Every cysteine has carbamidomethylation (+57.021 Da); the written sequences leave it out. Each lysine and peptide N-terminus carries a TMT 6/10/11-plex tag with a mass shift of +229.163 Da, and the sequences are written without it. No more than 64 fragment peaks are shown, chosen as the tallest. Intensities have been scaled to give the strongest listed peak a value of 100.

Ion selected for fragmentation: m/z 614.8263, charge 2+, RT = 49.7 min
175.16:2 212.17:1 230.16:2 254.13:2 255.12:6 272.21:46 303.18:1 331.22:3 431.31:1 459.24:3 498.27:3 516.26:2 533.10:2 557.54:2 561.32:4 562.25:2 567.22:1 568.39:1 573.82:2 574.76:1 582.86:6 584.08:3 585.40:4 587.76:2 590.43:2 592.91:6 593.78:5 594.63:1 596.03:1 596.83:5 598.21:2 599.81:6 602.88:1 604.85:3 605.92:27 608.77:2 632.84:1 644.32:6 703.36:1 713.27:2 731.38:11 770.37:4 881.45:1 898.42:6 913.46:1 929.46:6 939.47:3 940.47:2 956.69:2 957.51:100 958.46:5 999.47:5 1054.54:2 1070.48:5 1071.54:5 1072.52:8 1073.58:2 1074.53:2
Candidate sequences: {"TQGQSPEPR": "99%"}
Elemental formula: C48[13C]4H86N15[15N]O18 | Calculated monoisotopic mass: 1227.6411 Da | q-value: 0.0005 | Source protein: UPF0598 protein C8orf82 homolog (Q642A4) | Position in protein: 33-41 | Taxon: Rattus norvegicus | Residues the ladder does not order: G3-Q4, P6-E7
Annotation:
175.16 2 y1
212.17 1 n/a
230.16 2 n/a
254.13 2 y2-H2O
255.12 6 y2-NH3
272.21 46 y2
303.18 1 n/a
331.22 3 b1
431.31 1 n/a
459.24 3 b2
498.27 3 n/a
516.26 2 n/a
533.10 2 n/a
557.54 2 n/a
561.32 4 n/a
562.25 2 n/a
567.22 1 n/a
568.39 1 n/a
573.82 2 n/a
574.76 1 n/a
582.86 6 n/a
584.08 3 n/a
585.40 4 y5
587.76 2 n/a
590.43 2 n/a
592.91 6 n/a
593.78 5 n/a
594.63 1 n/a
596.03 1 n/a
596.83 5 n/a
598.21 2 n/a
599.81 6 n/a
602.88 1 n/a
604.85 3 n/a
605.92 27 parent-H2O²⁺
608.77 2 n/a
632.84 1 n/a
644.32 6 b4
703.36 1 n/a
713.27 2 n/a
731.38 11 b5
770.37 4 y7
881.45 1 n/a
898.42 6 y8
913.46 1 n/a
929.46 6 a7
939.47 3 b7-H2O
940.47 2 n/a
956.69 2 n/a
957.51 100 b7
958.46 5 b7 isotope
999.47 5 n/a
1054.54 2 b8
1070.48 5 n/a
1071.54 5 n/a
1072.52 8 n/a
1073.58 2 n/a
1074.53 2 n/a

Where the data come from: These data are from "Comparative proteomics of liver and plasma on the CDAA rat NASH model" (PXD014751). Sampled organism(s): Rattus norvegicus. Liver homogenised, or plasma depleted of six abundant proteins; SDS denaturation, TCEP/iodoacetamide, acetone precipitation, trypsin/LysC digest, TMT labelling, high-pH reversed-phase fractionation into 8 fractions; nanoLC C18 75 cm, Orbitrap Fusion Lumos SPS-MS3. Conditions of this sample: strain: Han Wistar (RjHan:WI); time: 12 weeks on diet; diet: CDAA and CSAA animals mixed in one TMT plex. Protein digestion was performed with trypsin. Instrument used: Orbitrap Fusion Lumos. Fragmentation used: CID. Fragment m/z values are accurate only to about 0.5.